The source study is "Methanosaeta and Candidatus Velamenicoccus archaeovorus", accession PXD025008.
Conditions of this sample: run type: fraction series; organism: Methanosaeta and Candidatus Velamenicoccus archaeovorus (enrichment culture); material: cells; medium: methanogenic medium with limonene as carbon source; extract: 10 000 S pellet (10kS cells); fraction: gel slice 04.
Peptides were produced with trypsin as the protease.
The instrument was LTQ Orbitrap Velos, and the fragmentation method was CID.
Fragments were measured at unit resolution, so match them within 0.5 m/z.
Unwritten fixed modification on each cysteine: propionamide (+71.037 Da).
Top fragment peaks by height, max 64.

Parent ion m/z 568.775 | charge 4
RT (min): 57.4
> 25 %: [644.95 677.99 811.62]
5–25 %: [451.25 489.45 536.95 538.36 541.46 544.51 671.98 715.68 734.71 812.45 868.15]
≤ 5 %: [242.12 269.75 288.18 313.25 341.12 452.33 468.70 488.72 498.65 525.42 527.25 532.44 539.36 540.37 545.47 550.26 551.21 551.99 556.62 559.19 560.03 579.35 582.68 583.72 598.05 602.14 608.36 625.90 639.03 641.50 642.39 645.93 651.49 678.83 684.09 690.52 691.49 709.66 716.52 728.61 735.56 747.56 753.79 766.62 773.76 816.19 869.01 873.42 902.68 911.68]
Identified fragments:
- y2, 288.18
- y3, 451.25
- y4, 538.36
- y9++, 551.21
- y14++, 816.19
- y14+++, 544.51
- y17+++, 644.95
- y18+++, 677.99
- y19+++, 715.68
- y20+++, 734.71
- b3, 242.12
- b4, 341.12
- b16++, 811.62
- b17++, 868.15
- y3 13C, 452.33
- y4 13C, 539.36
Shortlist:
  AGIVGEDGPTHHGMFDISYLR, probability 99%
Modifications: none
Elemental formula: C100H150N28O31S
Calculated mass: 2271.0743 Da
Matched intensity: 72%
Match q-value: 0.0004
Order taken from the database: G5-D7, G8-H12, G13-D16, L20-R21